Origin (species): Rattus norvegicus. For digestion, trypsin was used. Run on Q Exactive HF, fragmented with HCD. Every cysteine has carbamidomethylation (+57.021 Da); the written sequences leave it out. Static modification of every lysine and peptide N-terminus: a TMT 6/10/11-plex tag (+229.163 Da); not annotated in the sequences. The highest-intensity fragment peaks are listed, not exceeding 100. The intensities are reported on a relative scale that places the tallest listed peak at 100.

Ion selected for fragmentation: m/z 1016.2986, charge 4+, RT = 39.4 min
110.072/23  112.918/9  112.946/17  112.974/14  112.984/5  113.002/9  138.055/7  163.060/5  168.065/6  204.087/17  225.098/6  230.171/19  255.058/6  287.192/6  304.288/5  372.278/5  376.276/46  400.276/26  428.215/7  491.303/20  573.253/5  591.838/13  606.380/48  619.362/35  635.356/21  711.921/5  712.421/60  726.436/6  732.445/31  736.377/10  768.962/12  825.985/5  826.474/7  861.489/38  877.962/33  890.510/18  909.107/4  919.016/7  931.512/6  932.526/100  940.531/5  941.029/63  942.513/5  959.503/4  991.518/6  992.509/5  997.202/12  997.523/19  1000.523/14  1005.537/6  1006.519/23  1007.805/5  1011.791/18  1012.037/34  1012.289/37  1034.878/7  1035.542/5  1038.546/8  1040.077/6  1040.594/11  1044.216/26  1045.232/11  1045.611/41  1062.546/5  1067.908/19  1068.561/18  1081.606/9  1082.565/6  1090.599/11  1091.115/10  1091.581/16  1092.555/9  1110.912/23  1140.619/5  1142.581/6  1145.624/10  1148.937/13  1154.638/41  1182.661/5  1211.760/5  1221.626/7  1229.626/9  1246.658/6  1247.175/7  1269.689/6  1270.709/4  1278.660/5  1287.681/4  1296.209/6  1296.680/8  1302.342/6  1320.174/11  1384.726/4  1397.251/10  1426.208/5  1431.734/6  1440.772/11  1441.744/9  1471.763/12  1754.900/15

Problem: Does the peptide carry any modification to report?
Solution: No, none.

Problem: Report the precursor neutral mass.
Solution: Neutral mass = 4 × (m/z − 1.00728) = 4061.165 Da.

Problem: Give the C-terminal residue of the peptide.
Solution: It is lysine (K).

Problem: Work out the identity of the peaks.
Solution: 932.526 -> y6, 941.029 -> b13++, 712.421 -> b9++, 606.380 -> b7++, 376.276 -> y1, 1045.611 -> y7, 1154.638 -> b17++, 861.489 -> y5, 1012.289 -> precursor-NH3++++ iso1, 619.362 -> y3, 1012.037 -> precursor-NH3++++, 877.962 -> y14++, 732.445 -> y4, 1044.216 -> b25+++, 400.276 -> b2, 110.072 -> Imm-H, 1110.912 -> b27+++, 1006.519 -> b24+++, 635.356 -> y9++, 491.303 -> y2, 1067.908 -> b26+++, 230.171 -> cleaved tag, 890.510 -> b12++, 1011.791 -> precursor-H2O++++, 1754.900 -> y14, 591.838 -> y8++, 1471.763 -> y11, 768.962 -> b10++, 1090.599 -> b16++, 1440.772 -> b23++, 1320.174 -> y22++, 1145.624 -> b17-H2O++, 1397.251 -> b22++, 736.377 -> y11++, 1229.626 -> b30+++, 1081.606 -> b16-H2O++, 428.215 -> internal PTTQ, 1221.626 -> y29+++, 1431.734 -> b23-H2O++, 225.098 -> internal SH, 1246.658 -> b19++, 1296.209 -> b20++, 1082.565 -> y18-H2O++, 287.192 -> b1, 1269.689 -> y9, 1040.077 -> b15++, 726.436 -> b5, 1182.661 -> y8, 825.985 -> b11++, 1426.208 -> y24++, 372.278 -> a2, 1211.760 -> b7, 573.253 -> internal PSVSDS, 992.509 -> y16++, 1287.681 -> b20-NH3++, 1384.726 -> y10

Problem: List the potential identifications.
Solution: GLPTQQKPDLNETPTTQPSVSDSHLAELQDK
P(correct): 0.99
Runners-up: none